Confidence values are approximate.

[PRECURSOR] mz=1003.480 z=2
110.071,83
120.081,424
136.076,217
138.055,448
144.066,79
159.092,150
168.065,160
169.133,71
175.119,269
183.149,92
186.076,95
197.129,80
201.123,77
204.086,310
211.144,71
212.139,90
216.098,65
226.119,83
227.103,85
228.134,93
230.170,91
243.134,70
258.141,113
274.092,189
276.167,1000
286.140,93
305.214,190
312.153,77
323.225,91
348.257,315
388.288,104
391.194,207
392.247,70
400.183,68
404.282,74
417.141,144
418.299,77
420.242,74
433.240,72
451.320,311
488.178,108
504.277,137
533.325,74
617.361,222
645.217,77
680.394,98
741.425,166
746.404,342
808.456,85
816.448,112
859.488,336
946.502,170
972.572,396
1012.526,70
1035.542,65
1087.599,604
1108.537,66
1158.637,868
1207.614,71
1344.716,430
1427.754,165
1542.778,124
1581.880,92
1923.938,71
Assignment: DGLNDM(+15.99)WADLLELIDTR
Confidence in the match: near certain, 99%
Not ruled out: none
Elemental formula: C86H136N22O31S
Share of listed intensity explained: 49%
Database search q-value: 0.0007
Observed mass: 2004.945 Da
Stretches of unproven order: D1-L3, D5-M6
Matched peaks:
110.071,83 unknown
120.081,424 unknown
136.076,217 unknown
138.055,448 unknown
144.066,79 unknown
159.092,150 W immonium
168.065,160 unknown
169.133,71 unknown
175.119,269 y1
183.149,92 unknown
186.076,95 unknown
197.129,80 unknown
201.123,77 unknown
204.086,310 unknown
211.144,71 unknown
212.139,90 unknown
216.098,65 unknown
226.119,83 unknown
227.103,85 unknown
228.134,93 int(LN)
230.170,91 unknown
243.134,70 int(LE)
258.141,113 unknown
274.092,189 unknown
276.167,1000 y2
286.140,93 b3
305.214,190 unknown
312.153,77 unknown
323.225,91 unknown
348.257,315 unknown
388.288,104 unknown
391.194,207 y3
392.247,70 unknown
400.183,68 b4
404.282,74 unknown
417.141,144 unknown
418.299,77 unknown
420.242,74 unknown
433.240,72 unknown
451.320,311 unknown
488.178,108 unknown
504.277,137 y4
533.325,74 unknown
617.361,222 y5
645.217,77 b6-17
680.394,98 unknown
741.425,166 unknown
746.404,342 y6
808.456,85 unknown
816.448,112 unknown
859.488,336 y7
946.502,170 unknown
972.572,396 y8
1012.526,70 unknown
1035.542,65 unknown
1087.599,604 y9
1108.537,66 unknown
1158.637,868 y10
1207.614,71 unknown
1344.716,430 y11
1427.754,165 y12-64
1542.778,124 y13-64
1581.880,92 unknown
1923.938,71 unknown

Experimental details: Biological source: Rattus norvegicus. The sample: material: hippocampus; time: young adult (8 weeks old at start); tmt mix: ethanol gavage and water gavage rats; fraction: 16. Digestion enzyme: trypsin. Mass spectrometer: Q Exactive HF.